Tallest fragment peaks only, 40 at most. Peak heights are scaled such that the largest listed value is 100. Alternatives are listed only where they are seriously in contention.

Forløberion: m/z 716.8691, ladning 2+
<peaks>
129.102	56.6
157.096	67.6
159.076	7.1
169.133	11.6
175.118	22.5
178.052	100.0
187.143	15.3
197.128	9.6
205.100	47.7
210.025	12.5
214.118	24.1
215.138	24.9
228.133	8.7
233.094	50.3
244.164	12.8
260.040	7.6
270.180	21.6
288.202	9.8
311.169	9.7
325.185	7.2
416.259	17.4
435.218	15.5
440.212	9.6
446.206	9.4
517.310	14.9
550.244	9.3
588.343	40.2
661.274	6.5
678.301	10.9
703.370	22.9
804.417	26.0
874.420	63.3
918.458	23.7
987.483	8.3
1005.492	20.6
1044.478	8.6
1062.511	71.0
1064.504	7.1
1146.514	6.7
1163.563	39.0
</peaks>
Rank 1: GVLTGSNTDATGALR (99%)
PTMs: none; Molecular formula: C58H101N19O23; Cleavages seen: 12 of 14; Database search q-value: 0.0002; Protein match: Shikimate dehydrogenase (NADP(+)) (aroE, A0A0K2G7A2); Protein positions: 101-115; Protein's organism: Nitrospira moscoviensis; Measured neutral mass: 1431.724 Da
Fragment annotation:
m/z 175.118: y1
m/z 288.202: y2
m/z 416.259: y4
m/z 517.310: y5
m/z 588.343: y6
m/z 703.370: y7
m/z 804.417: y8
m/z 918.458: y9
m/z 1005.492: y10
m/z 1062.511: y11
m/z 1163.563: y12
m/z 157.096: b2
m/z 270.180: b3
m/z 987.483: y10-H2O
m/z 129.102: a2
m/z 159.076: int(TG)
m/z 187.143: int(LT-CO)
m/z 197.128: int(LT-H2O)
m/z 215.138: int(LT)

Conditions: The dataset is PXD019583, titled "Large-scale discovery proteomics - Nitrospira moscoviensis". Source organism: Nitrospira moscoviensis. The protein sample was treated with trypsin for digestion. Instrument of acquisition: Q Exactive.